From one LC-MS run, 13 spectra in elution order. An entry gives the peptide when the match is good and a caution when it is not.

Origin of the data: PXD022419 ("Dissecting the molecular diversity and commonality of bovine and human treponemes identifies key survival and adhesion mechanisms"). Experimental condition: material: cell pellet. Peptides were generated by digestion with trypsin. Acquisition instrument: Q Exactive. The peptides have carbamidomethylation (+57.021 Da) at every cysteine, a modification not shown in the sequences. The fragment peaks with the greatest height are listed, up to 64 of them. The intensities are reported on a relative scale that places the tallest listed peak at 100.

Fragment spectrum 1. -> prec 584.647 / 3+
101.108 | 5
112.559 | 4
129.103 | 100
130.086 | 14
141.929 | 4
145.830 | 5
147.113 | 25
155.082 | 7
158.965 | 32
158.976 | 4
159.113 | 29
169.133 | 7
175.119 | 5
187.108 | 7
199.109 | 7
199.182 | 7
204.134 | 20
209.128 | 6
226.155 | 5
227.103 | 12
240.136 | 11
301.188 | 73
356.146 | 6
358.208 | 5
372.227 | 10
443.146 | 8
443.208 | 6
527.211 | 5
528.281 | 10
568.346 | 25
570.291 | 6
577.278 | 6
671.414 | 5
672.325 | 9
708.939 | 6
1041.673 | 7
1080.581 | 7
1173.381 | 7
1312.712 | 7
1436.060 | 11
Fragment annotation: 101.108 = a1; 129.103 = y1-H2O; 130.086 = y1-NH3; 147.113 = y1; 187.108 = y2-NH3; 204.134 = y2; 209.128 = b2-NH3; 226.155 = b2; 301.188 = y3; 356.146 = int(PEE); 372.227 = y4; 568.346 = y6; 672.325 = b6
Ranked matches:
  KPEETSPGTEKPVAPGK, 0.90
Formula: C76H126N20O27
Explained intensity: 57%
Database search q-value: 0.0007

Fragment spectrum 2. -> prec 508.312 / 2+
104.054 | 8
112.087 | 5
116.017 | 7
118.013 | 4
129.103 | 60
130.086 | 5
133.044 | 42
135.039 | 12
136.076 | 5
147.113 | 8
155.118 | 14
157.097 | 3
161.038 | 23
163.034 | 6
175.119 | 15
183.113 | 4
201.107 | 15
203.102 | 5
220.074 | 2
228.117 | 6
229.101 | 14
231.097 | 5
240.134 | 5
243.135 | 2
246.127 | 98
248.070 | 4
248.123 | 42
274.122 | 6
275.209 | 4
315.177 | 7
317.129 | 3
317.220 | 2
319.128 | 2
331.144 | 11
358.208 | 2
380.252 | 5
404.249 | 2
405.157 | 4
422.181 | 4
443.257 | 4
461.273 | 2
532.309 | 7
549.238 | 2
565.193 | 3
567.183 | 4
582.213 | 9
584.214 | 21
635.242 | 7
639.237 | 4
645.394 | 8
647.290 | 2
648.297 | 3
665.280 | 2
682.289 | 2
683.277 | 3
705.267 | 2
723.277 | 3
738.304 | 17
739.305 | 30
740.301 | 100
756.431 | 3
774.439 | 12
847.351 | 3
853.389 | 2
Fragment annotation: 129.103 = y1-H2O; 130.086 = y1-NH3; 147.113 = y1; 317.220 = y3; 404.249 = y4; 443.257 = y5-H2O; 461.273 = y5; 532.309 = y6; 645.394 = y7; 756.431 = b8; 774.439 = y8
Ranked matches:
  LKEIAGSGIK, 0.90
Formula: C45H82N12O14
Explained intensity: 16%
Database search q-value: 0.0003

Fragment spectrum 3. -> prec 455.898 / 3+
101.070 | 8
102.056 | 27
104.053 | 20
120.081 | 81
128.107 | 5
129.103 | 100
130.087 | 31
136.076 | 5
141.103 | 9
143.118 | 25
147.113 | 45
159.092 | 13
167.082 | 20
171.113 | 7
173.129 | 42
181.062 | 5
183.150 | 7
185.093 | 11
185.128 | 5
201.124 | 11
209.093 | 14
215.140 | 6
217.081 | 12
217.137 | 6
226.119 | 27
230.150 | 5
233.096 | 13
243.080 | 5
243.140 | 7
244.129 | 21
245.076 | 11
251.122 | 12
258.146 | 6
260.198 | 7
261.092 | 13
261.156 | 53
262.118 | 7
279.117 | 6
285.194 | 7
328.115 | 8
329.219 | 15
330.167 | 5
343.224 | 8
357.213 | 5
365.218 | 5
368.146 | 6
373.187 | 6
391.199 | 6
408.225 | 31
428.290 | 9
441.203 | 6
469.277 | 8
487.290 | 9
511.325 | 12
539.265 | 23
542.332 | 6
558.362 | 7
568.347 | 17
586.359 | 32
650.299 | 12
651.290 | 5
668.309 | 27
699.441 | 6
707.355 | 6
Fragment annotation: 102.056 = imm(E); 104.053 = imm(M); 129.103 = y1-H2O; 130.087 = y1-NH3; 147.113 = y1; 159.092 = imm(W); 173.129 = a2; 201.124 = b2; 707.355 = y5
Ranked matches:
  TVDETIDMWKK, 0.90
Formula: C60H96N14O20S
Explained intensity: 30%
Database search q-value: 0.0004
Likely also present: KTVVTGIEMFNK [z=3] - 230.150 = b2; 261.156 = y2; 329.219 = b3; 408.225 = y3; 428.290 = b4; 539.265 = y4; 586.359 = b6; 668.309 = y5; 699.441 = b7

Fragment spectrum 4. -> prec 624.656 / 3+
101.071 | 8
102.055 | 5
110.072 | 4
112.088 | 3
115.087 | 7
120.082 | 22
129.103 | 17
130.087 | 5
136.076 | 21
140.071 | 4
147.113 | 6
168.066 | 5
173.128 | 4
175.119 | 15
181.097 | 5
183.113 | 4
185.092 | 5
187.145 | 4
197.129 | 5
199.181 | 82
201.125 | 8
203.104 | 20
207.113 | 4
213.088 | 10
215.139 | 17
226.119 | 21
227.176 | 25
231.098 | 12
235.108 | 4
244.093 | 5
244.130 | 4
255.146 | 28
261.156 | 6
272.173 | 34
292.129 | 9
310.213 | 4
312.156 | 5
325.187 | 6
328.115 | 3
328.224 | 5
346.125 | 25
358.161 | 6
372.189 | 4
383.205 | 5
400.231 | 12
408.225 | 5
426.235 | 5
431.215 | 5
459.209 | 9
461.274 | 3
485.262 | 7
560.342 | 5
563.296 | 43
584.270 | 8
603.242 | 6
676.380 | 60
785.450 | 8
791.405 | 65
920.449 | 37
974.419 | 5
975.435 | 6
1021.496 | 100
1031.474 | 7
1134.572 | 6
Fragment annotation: 101.071 = imm(Q); 102.055 = imm(E); 120.082 = imm(F); 129.103 = y1-H2O; 130.087 = y1-NH3; 147.113 = y1; 226.119 = b2-NH3; 244.130 = y2-NH3; 261.156 = y2; 372.189 = b3; 461.274 = y4; 560.342 = y5; 584.270 = b5; 785.450 = y7; 974.419 = b8
Ranked matches:
  KNEPDFQDLPQVTVNK, 0.90
Formula: C82H130N22O28
Explained intensity: 14%
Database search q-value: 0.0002
Likely also present: LLTEDIYQPR [z=2] - 175.119 = y1; 227.176 = b2; 272.173 = y2; 328.224 = b3; 400.231 = y3; 563.296 = y4; 676.380 = y5; 791.405 = y6; 920.449 = y7; 1021.496 = y8

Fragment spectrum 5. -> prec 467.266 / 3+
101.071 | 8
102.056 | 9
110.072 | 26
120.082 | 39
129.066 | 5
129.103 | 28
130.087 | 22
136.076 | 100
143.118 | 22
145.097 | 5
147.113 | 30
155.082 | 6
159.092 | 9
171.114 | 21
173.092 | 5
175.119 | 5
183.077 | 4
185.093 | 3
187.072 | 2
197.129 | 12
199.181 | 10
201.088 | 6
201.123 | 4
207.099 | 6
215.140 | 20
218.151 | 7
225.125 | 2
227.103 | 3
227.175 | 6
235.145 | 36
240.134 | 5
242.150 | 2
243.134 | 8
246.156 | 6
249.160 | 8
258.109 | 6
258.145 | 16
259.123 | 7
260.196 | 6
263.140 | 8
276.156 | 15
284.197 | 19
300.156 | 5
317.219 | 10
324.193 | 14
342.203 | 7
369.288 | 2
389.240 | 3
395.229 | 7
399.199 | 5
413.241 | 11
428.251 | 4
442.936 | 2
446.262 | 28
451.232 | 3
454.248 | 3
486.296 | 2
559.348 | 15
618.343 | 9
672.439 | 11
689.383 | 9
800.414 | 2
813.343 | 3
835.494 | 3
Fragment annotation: 101.071 = imm(Q); 102.056 = a1; 129.103 = y1-H2O; 130.087 = y1-NH3; 147.113 = y1; 215.140 = a2; 225.125 = b2-H2O; 242.150 = int(AVA); 243.134 = b2; 258.109 = int(AEG); 260.196 = y2; 284.197 = int(IVA); 300.156 = int(EGI); 317.219 = y3; 324.193 = b3-H2O; 342.203 = b3; 395.229 = b4-H2O; 413.241 = b4; 428.251 = y4-H2O; 446.262 = y4; 618.343 = y6; 689.383 = y7; 800.414 = y8-NH3
Ranked matches:
  EIVAVAQATAEGIK, 0.99
Formula: C61H106N16O21
Explained intensity: 37%
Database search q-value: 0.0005

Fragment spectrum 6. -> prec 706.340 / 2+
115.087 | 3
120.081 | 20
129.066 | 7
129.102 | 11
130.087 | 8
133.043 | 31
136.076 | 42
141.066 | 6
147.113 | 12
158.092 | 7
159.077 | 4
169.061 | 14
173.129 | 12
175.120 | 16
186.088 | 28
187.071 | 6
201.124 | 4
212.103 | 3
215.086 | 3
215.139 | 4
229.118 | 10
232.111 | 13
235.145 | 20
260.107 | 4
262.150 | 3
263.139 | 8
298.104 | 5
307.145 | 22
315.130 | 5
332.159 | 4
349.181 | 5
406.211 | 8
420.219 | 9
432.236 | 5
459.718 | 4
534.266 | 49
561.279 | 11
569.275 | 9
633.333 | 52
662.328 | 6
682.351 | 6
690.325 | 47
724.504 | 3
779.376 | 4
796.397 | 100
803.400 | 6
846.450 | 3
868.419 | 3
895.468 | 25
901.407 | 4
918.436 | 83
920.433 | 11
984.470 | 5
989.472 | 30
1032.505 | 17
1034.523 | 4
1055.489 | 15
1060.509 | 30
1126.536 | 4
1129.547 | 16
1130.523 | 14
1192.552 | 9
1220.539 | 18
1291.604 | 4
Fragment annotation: 129.102 = y1-H2O; 130.087 = y1-NH3; 133.043 = imm(C(cam)); 136.076 = imm(Y); 147.113 = y1; 158.092 = a2; 169.061 = b2-NH3; 186.088 = b2; 298.104 = b3-NH3; 307.145 = y2; 315.130 = b3; 406.211 = y3; 569.275 = y4; 682.351 = y5; 984.470 = y8
Ranked matches:
  GQELGNMLYVCK, 0.75
  GQELGMNLYVCK, 0.20
These differ by one swap of neighbours.
Likely also present: RFQEEIDAACVYVNASSR [z=3] - 175.120 = y1; 262.150 = y2; 349.181 = y3; 420.219 = y4; 432.236 = b3; 534.266 = y5; 561.279 = b4; 633.333 = y6; 690.325 = b5; 796.397 = y7; 803.400 = b6; 895.468 = y8; 918.436 = b7; 989.472 = b8; 1055.489 = y9; 1060.509 = b9; 1126.536 = y10; 1220.539 = b10

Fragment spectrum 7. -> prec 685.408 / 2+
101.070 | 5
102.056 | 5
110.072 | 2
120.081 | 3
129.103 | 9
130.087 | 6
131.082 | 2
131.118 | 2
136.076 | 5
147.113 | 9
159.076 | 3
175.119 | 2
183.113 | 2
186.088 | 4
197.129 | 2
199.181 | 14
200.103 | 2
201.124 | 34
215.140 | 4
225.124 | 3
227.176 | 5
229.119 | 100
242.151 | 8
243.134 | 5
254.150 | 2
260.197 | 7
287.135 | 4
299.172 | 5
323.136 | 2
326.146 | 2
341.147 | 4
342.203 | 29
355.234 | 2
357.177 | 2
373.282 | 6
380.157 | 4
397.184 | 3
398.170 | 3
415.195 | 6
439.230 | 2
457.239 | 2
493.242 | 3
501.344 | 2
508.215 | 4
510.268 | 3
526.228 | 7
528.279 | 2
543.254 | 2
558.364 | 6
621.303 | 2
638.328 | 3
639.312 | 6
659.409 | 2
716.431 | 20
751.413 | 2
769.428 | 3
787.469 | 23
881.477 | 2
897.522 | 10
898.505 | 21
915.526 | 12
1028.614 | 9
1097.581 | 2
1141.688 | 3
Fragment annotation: 101.070 = imm(Q); 102.056 = imm(E); 129.103 = y1-H2O; 130.087 = y1-NH3; 131.082 = int(GT-CO); 147.113 = y1; 159.076 = int(GT); 186.088 = int(GQ); 199.181 = int(LI-CO); 200.103 = int(QA); 201.124 = a2; 215.140 = int(EL-CO); 225.124 = int(EL-H2O); 227.176 = int(LI); 229.119 = b2; 242.151 = int(IQ); 243.134 = int(EL); 260.197 = y2; 287.135 = int(TGQ); 299.172 = int(GQL); 342.203 = b3; 355.234 = int(LIQ); 373.282 = y3; 501.344 = y4; 558.364 = y5; 659.409 = y6; 716.431 = y7; 787.469 = y8; 897.522 = y9-H2O; 898.505 = y9-NH3; 915.526 = y9; 1028.614 = y10; 1141.688 = y11
Ranked matches:
  VELIQAGTGQLLK, 0.99
Formula: C61H108N16O19
Explained intensity: 81%
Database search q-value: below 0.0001

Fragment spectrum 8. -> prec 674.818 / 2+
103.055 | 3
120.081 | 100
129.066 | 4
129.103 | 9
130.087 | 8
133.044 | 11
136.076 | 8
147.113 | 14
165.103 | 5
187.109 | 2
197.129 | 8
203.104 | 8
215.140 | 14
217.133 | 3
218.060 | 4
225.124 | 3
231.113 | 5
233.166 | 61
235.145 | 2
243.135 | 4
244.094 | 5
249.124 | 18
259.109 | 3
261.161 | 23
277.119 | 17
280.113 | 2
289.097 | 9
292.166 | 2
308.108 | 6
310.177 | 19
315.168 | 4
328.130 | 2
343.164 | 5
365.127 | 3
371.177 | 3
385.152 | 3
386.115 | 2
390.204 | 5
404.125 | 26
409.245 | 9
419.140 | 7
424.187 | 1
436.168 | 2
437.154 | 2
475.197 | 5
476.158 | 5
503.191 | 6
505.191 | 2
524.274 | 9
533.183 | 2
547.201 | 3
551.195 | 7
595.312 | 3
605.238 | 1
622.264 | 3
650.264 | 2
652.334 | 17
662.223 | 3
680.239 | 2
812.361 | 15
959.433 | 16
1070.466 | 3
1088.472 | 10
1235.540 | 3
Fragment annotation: 120.081 = imm(F); 129.066 = int(GA); 129.103 = y1-H2O; 130.087 = y1-NH3; 133.044 = imm(C(cam)); 136.076 = imm(Y); 147.113 = y1; 218.060 = int(CG); 233.166 = a2; 244.094 = int(GAD); 249.124 = int(FE-CO); 259.109 = int(FE-H2O); 261.161 = b2; 277.119 = int(FE); 280.113 = int(FC-CO); 289.097 = int(CGA); 292.166 = y2-H2O; 308.108 = int(FC); 310.177 = y2; 343.164 = int(GADV); 365.127 = int(FCG); 390.204 = b3; 404.125 = int(CGAD); 409.245 = y3; 424.187 = int(FEF); 436.168 = int(FCGA); 524.274 = y4; 595.312 = y5; 652.334 = y6; 812.361 = y7; 959.433 = y8; 1070.466 = y9-H2O; 1088.472 = y9; 1235.540 = y10
Ranked matches:
  IFEFCGADVYK, 0.99
Formula: C63H89N13O18S
Explained intensity: 79%
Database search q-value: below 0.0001

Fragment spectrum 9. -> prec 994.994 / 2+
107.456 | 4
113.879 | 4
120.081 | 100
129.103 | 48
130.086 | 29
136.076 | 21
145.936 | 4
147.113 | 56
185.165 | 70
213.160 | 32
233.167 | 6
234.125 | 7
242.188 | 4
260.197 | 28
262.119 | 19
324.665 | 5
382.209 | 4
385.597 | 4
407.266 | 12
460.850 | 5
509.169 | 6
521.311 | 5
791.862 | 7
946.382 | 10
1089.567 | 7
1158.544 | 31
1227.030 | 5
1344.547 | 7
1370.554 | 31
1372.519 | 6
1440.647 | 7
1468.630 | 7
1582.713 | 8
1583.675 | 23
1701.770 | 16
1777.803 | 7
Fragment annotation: 120.081 = imm(F); 129.103 = y1-H2O; 130.086 = y1-NH3; 136.076 = imm(Y); 147.113 = y1; 185.165 = a2; 213.160 = b2; 234.125 = int(FN-CO); 242.188 = y2-H2O; 260.197 = y2; 262.119 = int(FN); 407.266 = y3; 521.311 = y4; 791.862 = b14^2+; 1158.544 = b11; 1582.713 = b14
Ranked matches:
  VLSGGETERNDYFNFLK, 0.90
Formula: C89H133N23O29
Explained intensity: 74%
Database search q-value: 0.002

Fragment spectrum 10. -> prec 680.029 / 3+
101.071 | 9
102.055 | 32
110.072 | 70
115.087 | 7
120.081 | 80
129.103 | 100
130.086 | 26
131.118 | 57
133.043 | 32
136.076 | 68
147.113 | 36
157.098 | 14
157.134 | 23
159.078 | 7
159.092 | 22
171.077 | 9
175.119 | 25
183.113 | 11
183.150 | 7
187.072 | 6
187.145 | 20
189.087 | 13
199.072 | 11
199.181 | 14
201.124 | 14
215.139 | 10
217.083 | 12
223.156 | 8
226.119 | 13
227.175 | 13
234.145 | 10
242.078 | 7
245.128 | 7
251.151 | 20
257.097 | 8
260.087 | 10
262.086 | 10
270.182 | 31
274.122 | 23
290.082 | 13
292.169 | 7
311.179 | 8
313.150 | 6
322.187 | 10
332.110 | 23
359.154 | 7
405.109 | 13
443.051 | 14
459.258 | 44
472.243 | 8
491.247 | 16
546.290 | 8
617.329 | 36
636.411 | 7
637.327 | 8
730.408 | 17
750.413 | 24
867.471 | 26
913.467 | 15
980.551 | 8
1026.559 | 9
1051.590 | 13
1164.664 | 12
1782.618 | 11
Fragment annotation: 101.071 = imm(Q); 102.055 = imm(E); 110.072 = imm(H); 129.103 = y1-H2O; 130.086 = y1-NH3; 133.043 = imm(C(cam)); 147.113 = y1; 234.145 = y2; 242.078 = int(DSG-H2O); 260.087 = int(DSG); 270.182 = int(GVI); 274.122 = b2; 313.150 = int(SPQ); 322.187 = int(ALH); 332.110 = int(EDS); 359.154 = int(DSGV); 405.109 = int(CED); 459.258 = y4; 546.290 = y5; 617.329 = y6; 730.408 = y7; 867.471 = y8; 980.551 = y9; 1051.590 = y10; 1164.664 = y11
Ranked matches:
  ICEDSGVILALHIASPQSK, 0.99
Formula: C88H148N24O29S
Explained intensity: 48%
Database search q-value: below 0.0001

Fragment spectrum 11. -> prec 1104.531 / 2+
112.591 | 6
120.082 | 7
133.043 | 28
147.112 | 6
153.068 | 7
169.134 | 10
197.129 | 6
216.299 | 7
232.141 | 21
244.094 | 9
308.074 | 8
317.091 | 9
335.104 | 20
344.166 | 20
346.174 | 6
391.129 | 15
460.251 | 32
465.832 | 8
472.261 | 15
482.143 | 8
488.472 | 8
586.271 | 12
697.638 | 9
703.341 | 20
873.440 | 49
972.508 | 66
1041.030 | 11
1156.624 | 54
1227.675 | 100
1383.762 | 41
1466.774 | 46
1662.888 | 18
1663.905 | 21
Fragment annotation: 133.043 = imm(C(cam)); 169.134 = int(PV-CO); 197.129 = int(PV); 232.141 = y2; 244.094 = int(AGD); 308.074 = int(CM[Oxidation]); 317.091 = b3-H2O; 335.104 = b3; 344.166 = int(M[Oxidation]PV); 460.251 = y4; 482.143 = b4; 703.341 = y7; 873.440 = y9; 972.508 = y10; 1156.624 = y12; 1227.675 = y13; 1383.762 = y15
Ranked matches:
  SSCM[Oxidation]PVM[Oxidation]GVAAIVGLAGDVEGR, 0.90
Formula: C90H154N26O32S3
Explained intensity: 71%
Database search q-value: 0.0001

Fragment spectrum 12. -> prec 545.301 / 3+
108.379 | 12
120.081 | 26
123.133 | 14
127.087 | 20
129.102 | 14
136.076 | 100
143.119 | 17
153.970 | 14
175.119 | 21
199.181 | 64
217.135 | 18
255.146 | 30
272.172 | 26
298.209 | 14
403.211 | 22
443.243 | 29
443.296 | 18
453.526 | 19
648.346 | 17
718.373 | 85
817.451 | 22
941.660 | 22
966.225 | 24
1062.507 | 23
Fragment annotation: 136.076 = imm(Y); 175.119 = y1; 199.181 = a2; 255.146 = y2-NH3; 272.172 = y2; 298.209 = b3; 403.211 = y3; 718.373 = y6; 817.451 = b8
Ranked matches:
  IIAVADAYVAMLMPR, 0.90
Formula: C74H124N18O19S2
Explained intensity: 57%
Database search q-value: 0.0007

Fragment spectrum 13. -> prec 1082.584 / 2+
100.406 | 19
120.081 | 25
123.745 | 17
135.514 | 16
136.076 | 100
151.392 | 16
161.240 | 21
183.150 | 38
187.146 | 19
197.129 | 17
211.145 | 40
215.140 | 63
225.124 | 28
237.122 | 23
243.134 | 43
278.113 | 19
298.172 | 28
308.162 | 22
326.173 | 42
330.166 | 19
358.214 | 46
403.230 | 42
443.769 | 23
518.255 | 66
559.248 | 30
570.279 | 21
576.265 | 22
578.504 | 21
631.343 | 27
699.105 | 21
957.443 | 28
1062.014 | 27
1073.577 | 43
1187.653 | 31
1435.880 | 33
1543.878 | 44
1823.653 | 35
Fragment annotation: 120.081 = imm(F); 136.076 = imm(Y); 183.150 = int(PL-CO); 211.145 = int(PL); 215.140 = a2; 225.124 = b2-H2O; 243.134 = b2; 278.113 = int(YN); 326.173 = b3-H2O; 330.166 = int(SLE); 358.214 = int(PLF); 403.230 = y4; 518.255 = y5; 631.343 = y6; 1073.577 = y10; 1543.878 = y14
Ranked matches:
  ELTYNPLFISLEIIDANAK, 0.90
Formula: C100H158N22O31
Explained intensity: 58%
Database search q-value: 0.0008